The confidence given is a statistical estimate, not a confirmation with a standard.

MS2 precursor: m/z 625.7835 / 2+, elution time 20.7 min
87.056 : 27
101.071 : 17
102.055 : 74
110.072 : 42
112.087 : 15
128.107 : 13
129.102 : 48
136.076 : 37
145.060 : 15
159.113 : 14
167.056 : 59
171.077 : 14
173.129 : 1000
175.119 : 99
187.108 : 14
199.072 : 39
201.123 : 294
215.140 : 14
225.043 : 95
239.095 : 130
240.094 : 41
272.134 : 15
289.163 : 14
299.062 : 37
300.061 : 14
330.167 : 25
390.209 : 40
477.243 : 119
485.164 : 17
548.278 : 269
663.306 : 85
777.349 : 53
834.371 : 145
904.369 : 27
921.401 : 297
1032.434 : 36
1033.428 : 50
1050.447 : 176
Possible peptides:
#1 SLESGNDASTNR (high, 99%)
Modifications: none
Calculated monoisotopic mass: 1249.5535 Da
Intensity explained: 82%
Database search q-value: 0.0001
Order not shown by the fragments: S1-L2
Identified fragments: y1 175.12; y2 289.16; y3 390.21; y4 477.24; y5 548.28; y6 663.31; y7 777.35; y8 834.37; y9 921.40; y10 1050.45; b2 201.12; b3 330.17; y2-NH3 272.13; y9-NH3 904.37; y10-H2O 1032.43; y10-NH3 1033.43; a2 173.13; internal SG 145.06; immonium N 87.06; immonium E 102.06; immonium R-NH3 112.09

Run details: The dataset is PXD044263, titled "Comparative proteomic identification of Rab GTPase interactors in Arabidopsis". Sample species: Arabidopsis thaliana. The study sought candidate interactors of post-Golgi Rab GTPases in Arabidopsis roots. GFP-tagged RAB-A5c, RAB-A2a and RAB-G3f were pulled down with anti-GFP beads from crosslinked microsomes, with untagged wild-type Col-0 plants as control, about three replicates per line. Interactor lists were ranked by comparing the proteomes. Sample details: strain: Col-0; material: roots; treatment: naphthyl acetic acid; dose: 5 µM; time: 3 days after treatment (17 days growth); medium: 0.3x Murashige and Skoog, 1% sucrose, liquid; extract: anti-GFP co-immunoprecipitation of crosslinked microsomes. Proteolysis was carried out with trypsin. MS instrument: Q Exactive.